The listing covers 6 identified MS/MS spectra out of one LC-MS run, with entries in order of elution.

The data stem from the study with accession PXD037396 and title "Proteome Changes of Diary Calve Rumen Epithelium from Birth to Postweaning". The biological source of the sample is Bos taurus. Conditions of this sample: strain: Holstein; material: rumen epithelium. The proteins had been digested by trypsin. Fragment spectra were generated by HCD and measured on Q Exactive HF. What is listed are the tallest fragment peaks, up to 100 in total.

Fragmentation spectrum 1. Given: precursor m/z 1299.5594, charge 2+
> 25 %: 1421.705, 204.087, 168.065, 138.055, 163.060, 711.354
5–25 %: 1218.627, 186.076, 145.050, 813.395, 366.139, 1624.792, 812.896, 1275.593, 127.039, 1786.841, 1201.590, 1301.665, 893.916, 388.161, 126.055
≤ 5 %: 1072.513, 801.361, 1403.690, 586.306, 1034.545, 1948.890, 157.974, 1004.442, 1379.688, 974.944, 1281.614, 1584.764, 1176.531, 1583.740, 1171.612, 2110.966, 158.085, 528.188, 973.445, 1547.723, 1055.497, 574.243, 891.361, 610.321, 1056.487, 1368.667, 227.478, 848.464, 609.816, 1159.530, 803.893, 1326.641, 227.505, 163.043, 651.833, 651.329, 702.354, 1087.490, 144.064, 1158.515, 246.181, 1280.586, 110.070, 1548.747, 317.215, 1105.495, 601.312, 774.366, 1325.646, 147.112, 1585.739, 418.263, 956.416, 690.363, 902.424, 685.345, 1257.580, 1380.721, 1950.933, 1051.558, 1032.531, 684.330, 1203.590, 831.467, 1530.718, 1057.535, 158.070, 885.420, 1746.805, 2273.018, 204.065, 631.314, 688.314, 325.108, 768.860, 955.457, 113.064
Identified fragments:
| m/z | ion |
|---|---|
| 1421.705 | Y1 |
| 204.087 | HexNAc oxonium |
| 168.065 | HexNAc-2H2O oxonium |
| 138.055 | HexNAc fragment oxonium |
| 711.354 | Y1^2+ |
| 1218.627 | Y0 |
| 186.076 | HexNAc-H2O oxonium |
| 813.395 | Y2^2+ isotope |
| 366.139 | HexHexNAc oxonium |
| 812.896 | Y2^2+ |
| 893.916 | Y3^2+ |
| 388.161 | b3 |
| 1072.513 | b9 |
| 801.361 | b6 |
| 1948.890 | Y4 |
| 974.944 | Y4^2+ |
| 528.188 | Hex2HexNAc oxonium |
| 973.445 | b8 |
| 574.243 | b4 |
| 610.321 | Y0^2+ isotope |
| 609.816 | Y0^2+ |
| 144.064 | HexNAc fragment oxonium |
| 246.181 | y2 |
| 110.070 | imm H |
| 317.215 | y3 |
| 147.112 | y1 |
| 418.263 | y4 |
| 956.416 | b8-NH3 |
| 831.467 | y7 |
Peptide: SYHWN[Glycan:HexNAc2Hex6]ITAVK at M+1 - highly likely, 90%
PTMs: an N-glycan of composition HexNAc2Hex6 on N5; Protein: Alpha-2-macroglobulin like 1 (A2ML1, F1MB32); Protein's organism: Bos taurus; Neutral mass: 2597.104 Da (M+1 peak)

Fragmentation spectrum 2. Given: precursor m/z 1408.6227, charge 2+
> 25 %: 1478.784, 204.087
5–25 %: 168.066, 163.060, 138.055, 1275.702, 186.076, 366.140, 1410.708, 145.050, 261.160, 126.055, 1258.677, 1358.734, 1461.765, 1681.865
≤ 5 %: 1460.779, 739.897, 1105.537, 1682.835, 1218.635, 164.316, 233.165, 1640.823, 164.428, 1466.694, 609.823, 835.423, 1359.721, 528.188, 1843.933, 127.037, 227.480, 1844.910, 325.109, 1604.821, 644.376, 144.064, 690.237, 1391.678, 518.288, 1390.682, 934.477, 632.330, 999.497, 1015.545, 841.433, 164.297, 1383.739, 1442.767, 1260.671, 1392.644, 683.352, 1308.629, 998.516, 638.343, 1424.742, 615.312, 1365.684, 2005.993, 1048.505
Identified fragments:
| m/z | ion |
|---|---|
| 1478.784 | Y1 |
| 204.087 | HexNAc oxonium |
| 168.066 | HexNAc-2H2O oxonium |
| 138.055 | HexNAc fragment oxonium |
| 1275.702 | Y0 |
| 186.076 | HexNAc-H2O oxonium |
| 366.140 | HexHexNAc oxonium |
| 261.160 | b2 |
| 1681.865 | Y2 |
| 739.897 | Y1^2+ |
| 233.165 | a2 |
| 528.188 | Hex2HexNAc oxonium |
| 644.376 | b6 |
| 144.064 | HexNAc fragment oxonium |
| 518.288 | y5 |
| 632.330 | y6 |
| 1015.545 | y10 |
| 841.433 | Y2^2+ |
| 615.312 | y6-NH3 |
Peptide: IFIGNVN[Glycan:HexNAc2Hex7]NSGLK - highly likely, 90%
PTMs: an N-glycan of composition HexNAc2Hex7 on N7; Precursor mass error: +1.4 ppm; Protein: Lactadherin (MFGE8, Q95114); Protein's organism: Bos taurus; Neutral mass: 2815.231 Da

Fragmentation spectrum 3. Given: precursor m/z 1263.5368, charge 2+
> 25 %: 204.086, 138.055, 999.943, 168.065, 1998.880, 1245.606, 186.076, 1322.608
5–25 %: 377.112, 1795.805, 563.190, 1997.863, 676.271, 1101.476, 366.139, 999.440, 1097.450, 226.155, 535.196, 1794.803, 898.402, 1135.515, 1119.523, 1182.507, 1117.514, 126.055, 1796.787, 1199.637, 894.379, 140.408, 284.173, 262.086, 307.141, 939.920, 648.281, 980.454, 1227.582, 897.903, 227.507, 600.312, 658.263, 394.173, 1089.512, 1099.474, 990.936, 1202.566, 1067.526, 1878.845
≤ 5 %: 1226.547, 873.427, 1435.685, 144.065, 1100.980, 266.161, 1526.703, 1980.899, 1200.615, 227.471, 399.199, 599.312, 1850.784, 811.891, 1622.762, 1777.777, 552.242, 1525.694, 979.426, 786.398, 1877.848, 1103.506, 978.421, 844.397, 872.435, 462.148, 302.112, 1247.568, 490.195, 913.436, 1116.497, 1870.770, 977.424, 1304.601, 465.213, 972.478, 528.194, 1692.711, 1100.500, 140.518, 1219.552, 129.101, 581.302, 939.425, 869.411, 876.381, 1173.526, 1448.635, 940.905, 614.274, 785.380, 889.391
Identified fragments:
| m/z | ion |
|---|---|
| 204.086 | HexNAc oxonium |
| 138.055 | HexNAc fragment oxonium |
| 999.943 | Y1^2+ isotope |
| 168.065 | HexNAc-2H2O oxonium |
| 1998.880 | Y1 isotope |
| 186.076 | HexNAc-H2O oxonium |
| 377.112 | b3 |
| 1795.805 | Y0 isotope |
| 563.190 | b4 |
| 1997.863 | Y1 |
| 676.271 | b5 |
| 1101.476 | Y2^2+ isotope |
| 366.139 | HexHexNAc oxonium |
| 999.440 | Y1^2+ |
| 226.155 | int. PK |
| 535.196 | a4 |
| 1794.803 | Y0 |
| 898.402 | Y0^2+ isotope |
| 1119.523 | y10 |
| 894.379 | y8 |
| 262.086 | b2 |
| 307.141 | y2 |
| 648.281 | a5 |
| 980.454 | b8-H2O |
| 897.903 | Y0^2+ |
| 658.263 | b5-H2O |
| 394.173 | y3 |
| 144.065 | HexNAc fragment oxonium |
| 1100.980 | Y2^2+ |
| 552.242 | y5 |
| 302.112 | int. DW |
| 465.213 | y4 |
| 528.194 | Hex2HexNAc oxonium |
| 129.101 | y1-H2O |
Peptide: TC[Carbamidomethyl]DWLPKPN[Glycan:HexNAc2Hex2]MSASC[Carbamidomethyl]K at M+1 - highly likely, 90%
PTMs: carbamidomethylation on C2, an N-glycan of composition HexNAc2Hex2 on N9 and carbamidomethylation on C14; Protein: Prosaposin (PSAP, P26779); Protein's organism: Bos taurus; Neutral mass: 2525.059 Da (M+1 peak)

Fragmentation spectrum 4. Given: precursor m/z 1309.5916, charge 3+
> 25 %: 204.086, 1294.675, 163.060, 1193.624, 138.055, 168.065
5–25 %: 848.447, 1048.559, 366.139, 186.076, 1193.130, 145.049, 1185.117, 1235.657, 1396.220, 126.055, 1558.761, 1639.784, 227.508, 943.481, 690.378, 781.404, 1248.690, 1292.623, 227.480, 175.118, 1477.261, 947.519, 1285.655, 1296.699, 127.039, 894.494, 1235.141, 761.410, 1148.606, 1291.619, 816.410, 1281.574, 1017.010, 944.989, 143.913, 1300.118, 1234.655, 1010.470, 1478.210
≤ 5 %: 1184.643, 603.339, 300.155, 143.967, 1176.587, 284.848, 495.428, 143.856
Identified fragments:
| m/z | ion |
|---|---|
| 204.086 | HexNAc oxonium |
| 1294.675 | Y1^2+ |
| 1193.624 | Y0^2+ isotope |
| 138.055 | HexNAc fragment oxonium |
| 168.065 | HexNAc-2H2O oxonium |
| 848.447 | y8 |
| 1048.559 | y10 |
| 366.139 | HexHexNAc oxonium |
| 186.076 | HexNAc-H2O oxonium |
| 1193.130 | Y0^2+ |
| 1396.220 | Y2^2+ |
| 690.378 | y6 |
| 781.404 | b7 |
| 1248.690 | y12 |
| 175.118 | y1 |
| 947.519 | y9 |
| 894.494 | b8 |
| 761.410 | y7 |
| 603.339 | y5 |
Peptide: GC[Carbamidomethyl]LLLSHLN[Glycan:HexNAc2Hex7]ETVTVSASLESVR at M+1 - highly likely, 90%
PTMs: carbamidomethylation on C2 and an N-glycan of composition HexNAc2Hex7 on N9; Protein: Alpha-2-macroglobulin (A2M, Q7SIH1); Protein's organism: Bos taurus; Neutral mass: 3925.753 Da (M+1 peak)

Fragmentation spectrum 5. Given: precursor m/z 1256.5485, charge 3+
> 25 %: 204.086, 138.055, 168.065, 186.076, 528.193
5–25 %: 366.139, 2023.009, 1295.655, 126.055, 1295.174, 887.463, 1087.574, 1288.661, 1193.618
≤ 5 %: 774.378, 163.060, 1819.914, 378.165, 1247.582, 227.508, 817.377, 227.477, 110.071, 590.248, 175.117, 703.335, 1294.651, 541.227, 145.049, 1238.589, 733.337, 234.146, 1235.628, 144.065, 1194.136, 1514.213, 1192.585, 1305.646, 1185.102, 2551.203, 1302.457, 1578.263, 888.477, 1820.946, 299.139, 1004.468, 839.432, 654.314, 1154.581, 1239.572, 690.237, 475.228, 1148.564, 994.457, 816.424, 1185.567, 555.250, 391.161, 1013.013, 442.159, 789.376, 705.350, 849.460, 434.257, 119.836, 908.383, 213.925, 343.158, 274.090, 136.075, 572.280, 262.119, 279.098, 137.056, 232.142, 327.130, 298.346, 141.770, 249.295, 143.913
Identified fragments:
| m/z | ion |
|---|---|
| 204.086 | HexNAc oxonium |
| 138.055 | HexNAc fragment oxonium |
| 168.065 | HexNAc-2H2O oxonium |
| 186.076 | HexNAc-H2O oxonium |
| 528.193 | Hex2HexNAc oxonium |
| 366.139 | HexHexNAc oxonium |
| 2023.009 | Y1 |
| 887.463 | y8 |
| 1087.574 | y10 |
| 774.378 | y7 |
| 1819.914 | Y0 |
| 817.377 | b7-NH3 |
| 590.248 | y5 |
| 175.117 | y1 |
| 703.335 | y6 |
| 144.065 | HexNAc fragment oxonium |
| 475.228 | y4 |
| 343.158 | b3 |
| 136.075 | imm Y |
| 232.142 | y2 |
Peptide: NDLYN[Glycan:HexNAc4Hex7]ITVLAIDQDGR at M+1 - highly likely, 90%
PTMs: an N-glycan of composition HexNAc4Hex7 on N5; Protein: Desmocollin-3 (DSC3, Q28060); Protein's organism: Bos taurus; Neutral mass: 3766.624 Da (M+1 peak)

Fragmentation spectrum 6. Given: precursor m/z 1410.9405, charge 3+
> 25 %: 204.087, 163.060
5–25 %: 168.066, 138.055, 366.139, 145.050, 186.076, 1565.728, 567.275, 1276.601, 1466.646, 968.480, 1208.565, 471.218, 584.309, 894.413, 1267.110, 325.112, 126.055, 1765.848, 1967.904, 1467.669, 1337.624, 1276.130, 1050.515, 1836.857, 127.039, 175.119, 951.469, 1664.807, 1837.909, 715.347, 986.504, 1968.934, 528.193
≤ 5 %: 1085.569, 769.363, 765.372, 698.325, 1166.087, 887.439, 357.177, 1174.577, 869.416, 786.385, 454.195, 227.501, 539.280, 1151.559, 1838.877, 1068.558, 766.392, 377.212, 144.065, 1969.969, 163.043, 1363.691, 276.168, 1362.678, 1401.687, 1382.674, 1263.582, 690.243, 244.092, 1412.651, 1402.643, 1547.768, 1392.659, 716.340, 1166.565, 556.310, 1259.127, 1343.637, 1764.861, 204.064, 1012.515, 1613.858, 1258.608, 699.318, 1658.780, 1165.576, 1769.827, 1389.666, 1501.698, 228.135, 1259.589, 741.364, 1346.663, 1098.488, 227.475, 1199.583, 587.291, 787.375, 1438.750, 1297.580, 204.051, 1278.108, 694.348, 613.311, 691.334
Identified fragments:
| m/z | ion |
|---|---|
| 204.087 | HexNAc oxonium |
| 168.066 | HexNAc-2H2O oxonium |
| 138.055 | HexNAc fragment oxonium |
| 366.139 | HexHexNAc oxonium |
| 186.076 | HexNAc-H2O oxonium |
| 567.275 | b5-NH3 |
| 968.480 | b9-H2O |
| 471.218 | b4 |
| 584.309 | b5 |
| 1276.130 | Y1^2+ |
| 175.119 | y1 |
| 715.347 | b6 |
| 986.504 | b9 |
| 528.193 | Hex2HexNAc oxonium |
| 1085.569 | b10 |
| 769.363 | b7-NH3 |
| 698.325 | b6-NH3 |
| 887.439 | b8 |
| 357.177 | b3 |
| 1174.577 | Y0^2+ |
| 869.416 | b8-H2O |
| 786.385 | b7 |
| 454.195 | b4-NH3 |
| 1068.558 | b10-NH3 |
| 377.212 | y3 |
| 144.065 | HexNAc fragment oxonium |
| 276.168 | y2 |
| 1382.674 | b13-H2O |
| 1263.582 | y12 |
| 244.092 | b2 |
| 556.310 | a5 |
| 1343.637 | b12 |
| 1764.861 | y17 |
| 1769.827 | b17-NH3 |
| 1501.698 | b14 |
| 228.135 | int. IN |
| 691.334 | y6 |
Peptide: QDINIMATVVEEGTGVEANTTR plus an N-glycan near 1882 Da; its composition is open, taking the precursor as the M+1 isotope peak - highly likely, 90%
Neutral mass: 4229.800 Da